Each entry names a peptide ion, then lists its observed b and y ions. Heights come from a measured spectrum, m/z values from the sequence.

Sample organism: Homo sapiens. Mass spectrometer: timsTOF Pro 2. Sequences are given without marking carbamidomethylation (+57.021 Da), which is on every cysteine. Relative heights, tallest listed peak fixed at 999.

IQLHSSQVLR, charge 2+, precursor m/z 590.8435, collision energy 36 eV
242.150 421 b2
288.203 264 y2
492.293 248 b4
579.325 400 b5
602.362 446 y5
689.394 999 y6
794.416 256 b7
826.453 392 y7
893.484 252 b8
939.537 367 y8

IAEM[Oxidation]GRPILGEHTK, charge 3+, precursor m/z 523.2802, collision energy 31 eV
248.160 813 y2
385.219 542 y3
554.317 991 y10++
571.283 372 y5
592.311 415 b11++
627.835 584 y11++
660.840 999 b12++
674.329 449 b6
684.367 356 y6
692.356 457 y12++
711.364 517 b13++
727.875 838 y13++
771.382 339 b7
797.452 415 y7
884.466 525 b8
894.504 93 y8
1050.605 711 y9
1107.627 601 y10

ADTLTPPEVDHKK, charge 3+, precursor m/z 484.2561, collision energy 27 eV
288.119 282 b3
313.685 951 y5++
401.203 451 b4
412.267 508 y3
426.732 830 y7++
475.259 894 y8++
502.251 467 b5
525.783 588 y9++
527.294 500 y4
626.362 419 y5
632.848 580 y11++
755.405 362 y6
852.457 999 y7
949.510 548 y8
1050.558 467 y9

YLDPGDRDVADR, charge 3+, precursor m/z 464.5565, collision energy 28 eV
277.155 191 b2
392.182 121 b3
452.218 327 y8++
460.251 268 y4
500.744 999 y9++
558.257 309 y10++
575.278 158 y5
614.799 580 y11++

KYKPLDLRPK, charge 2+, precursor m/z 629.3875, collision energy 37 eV
292.166 412 b2
420.261 333 b3
513.351 398 y4
628.378 629 y5
630.397 254 b5
741.462 296 y6
745.424 435 b6
838.515 999 y7
966.609 245 y8
1014.609 351 b8
1129.673 254 y9

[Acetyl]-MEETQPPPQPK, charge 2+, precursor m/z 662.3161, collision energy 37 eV
244.166 102 y2
372.224 384 y3
432.144 999 b3
469.277 734 y4
533.191 734 b4
566.330 606 y5
663.382 922 y6
791.441 410 y7
892.489 999 y8
1021.531 675 y9
1080.467 487 b9